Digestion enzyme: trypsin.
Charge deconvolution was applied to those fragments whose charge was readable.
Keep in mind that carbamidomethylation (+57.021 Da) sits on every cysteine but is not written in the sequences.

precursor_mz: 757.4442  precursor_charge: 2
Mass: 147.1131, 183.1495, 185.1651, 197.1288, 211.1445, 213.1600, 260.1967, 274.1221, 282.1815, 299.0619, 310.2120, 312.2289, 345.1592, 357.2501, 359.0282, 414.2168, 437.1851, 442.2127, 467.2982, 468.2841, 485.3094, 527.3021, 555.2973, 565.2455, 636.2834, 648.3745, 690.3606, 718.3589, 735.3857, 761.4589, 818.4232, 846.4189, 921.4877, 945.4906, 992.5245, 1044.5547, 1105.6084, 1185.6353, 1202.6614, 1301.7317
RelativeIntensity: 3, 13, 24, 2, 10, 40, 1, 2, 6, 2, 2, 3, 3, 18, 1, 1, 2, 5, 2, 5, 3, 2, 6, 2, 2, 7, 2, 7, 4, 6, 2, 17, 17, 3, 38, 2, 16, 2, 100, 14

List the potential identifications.
LVVPLACLYQPLK [0.99]

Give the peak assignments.
y1 = 147.1131 | y2 = 260.1967 | y3 = 357.2501 | y4 = 485.3094 | y5 = 648.3745 | y6 = 761.4589 | y7 = 921.4877 | y8 = 992.5245 | y9 = 1105.6084 | y10 = 1202.6614 | y11 = 1301.7317 | b2 = 213.1600 | b3 = 312.2289 | y4-H2O = 467.2982 | y4-NH3 = 468.2841 | y10-NH3 = 1185.6353 | a2 = 185.1651 | internal PL-CO = 183.1495 | internal VP = 197.1288 | internal PL = 211.1445 | internal CL = 274.1221 | internal PLA = 282.1815 | internal VPL = 310.2120 | internal LAC = 345.1592 | internal CLY = 437.1851 | internal PLAC = 442.2127 | internal PLACL = 555.2973 | internal CLYQ = 565.2455 | internal PLACLY = 718.3589

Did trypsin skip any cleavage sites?
No missed cleavages.